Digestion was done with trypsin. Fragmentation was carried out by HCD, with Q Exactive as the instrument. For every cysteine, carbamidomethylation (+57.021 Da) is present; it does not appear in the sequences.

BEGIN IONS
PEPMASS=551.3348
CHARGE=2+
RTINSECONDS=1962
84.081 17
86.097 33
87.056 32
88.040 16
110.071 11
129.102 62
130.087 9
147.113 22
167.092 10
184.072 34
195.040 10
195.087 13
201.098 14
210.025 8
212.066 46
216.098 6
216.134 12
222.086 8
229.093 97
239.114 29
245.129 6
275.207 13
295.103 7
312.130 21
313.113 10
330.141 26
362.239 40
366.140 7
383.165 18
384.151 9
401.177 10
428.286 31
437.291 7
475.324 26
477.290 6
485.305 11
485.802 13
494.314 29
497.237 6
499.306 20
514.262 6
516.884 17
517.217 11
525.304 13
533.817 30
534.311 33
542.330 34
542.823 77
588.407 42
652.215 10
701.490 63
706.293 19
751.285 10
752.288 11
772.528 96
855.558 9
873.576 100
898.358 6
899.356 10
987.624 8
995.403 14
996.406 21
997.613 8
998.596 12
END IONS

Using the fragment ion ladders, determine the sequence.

Precursor neutral mass is 1100.655 Da (m/z 551.3348, charge state 2+).

We read the y series from the C-terminus, starting from water plus a proton (19.018):
y1 147.113: +128.095 = K
y2 275.207: +128.094 = K
y3 362.239: +87.032 = S
y4 475.324: +113.085 = L/I
y5 588.407: +113.083 = L/I
y6 701.490: +113.083 = L/I
y7 772.528: +71.038 = A
y8 873.576: +101.048 = T
y9 987.624: +114.048 = N
Step from the final y ion to the whole peptide (MH+): 114.04 = N

Reading the b ions from the N-terminus, with a proton (1.007) as the start:
b2 229.093: +228.086 = a gap consistent with M + P, or N + N
b3 330.141: +101.048 = T
b4 401.177: +71.036 = A
b5 514.262: +113.085 = L/I

The matched peptide is NNTALLLSKK, calculated mass 1100.655 Da. The ladders do not distinguish L from I.

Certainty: confident
What each peak is:
- 147.113: y1 +K
- 275.207: y2 +K
- 362.239: y3 +S
- 475.324: y4 +L
- 588.407: y5 +L
- 701.490: y6 +L
- 772.528: y7 +A
- 873.576: y8 +T
- 437.291: y8 2+
- 987.624: y9 +N
- 494.314: y9 2+
- 229.093: b2 +NN
- 330.141: b3 +T
- 401.177: b4 +A
- 514.262: b5 +L
- 129.102: y1-H2O
- 130.087: y1-NH3
- 855.558: y8-H2O
- 428.286: y8-H2O 2+
- 485.305: y9-H2O 2+
- 485.802: y9-NH3 2+
- 212.066: b2-NH3
- 312.130: b3-H2O
- 313.113: b3-NH3
- 383.165: b4-H2O
- 384.151: b4-NH3
- 497.237: b5-NH3
- 87.056: a1
- 201.098: a2
- 542.330: precursor-H2O 2+
- 542.823: precursor-NH3 2+
- 216.098: NT internal
- 216.134: SK internal
- 84.081: immonium K-NH3
- 86.097: immonium L/I